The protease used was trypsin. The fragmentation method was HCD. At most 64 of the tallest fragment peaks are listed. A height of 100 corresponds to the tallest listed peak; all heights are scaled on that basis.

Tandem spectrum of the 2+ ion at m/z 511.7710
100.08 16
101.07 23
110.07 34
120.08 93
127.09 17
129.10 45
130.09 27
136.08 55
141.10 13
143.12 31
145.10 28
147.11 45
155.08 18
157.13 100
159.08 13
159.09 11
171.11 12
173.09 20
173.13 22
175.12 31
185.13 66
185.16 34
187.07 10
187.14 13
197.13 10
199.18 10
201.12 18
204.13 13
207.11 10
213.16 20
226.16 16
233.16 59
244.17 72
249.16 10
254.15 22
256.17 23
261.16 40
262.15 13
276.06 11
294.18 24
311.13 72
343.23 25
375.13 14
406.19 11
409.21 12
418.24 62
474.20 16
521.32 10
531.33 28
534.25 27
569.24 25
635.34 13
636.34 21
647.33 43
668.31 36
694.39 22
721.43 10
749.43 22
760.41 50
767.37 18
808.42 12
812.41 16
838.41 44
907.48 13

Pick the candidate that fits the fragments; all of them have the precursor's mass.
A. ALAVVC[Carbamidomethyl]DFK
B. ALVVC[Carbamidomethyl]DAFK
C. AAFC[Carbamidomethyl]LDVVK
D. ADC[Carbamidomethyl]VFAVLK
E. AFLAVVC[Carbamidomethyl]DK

It's A: ALAVVC[Carbamidomethyl]DFK.

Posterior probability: 99%
Identified fragments: {"imm. F": 120.08, "y1-H2O": 129.10, "y1-NH3": 130.09, "y1": 147.11, "a2": 157.13, "b2": 185.13, "b3": 256.17, "y2": 294.18, "int. VC[Carbamidomethyl]D": 375.13, "y3": 409.21, "y4": 569.24, "y5": 668.31, "y6": 767.37, "y7": 838.41}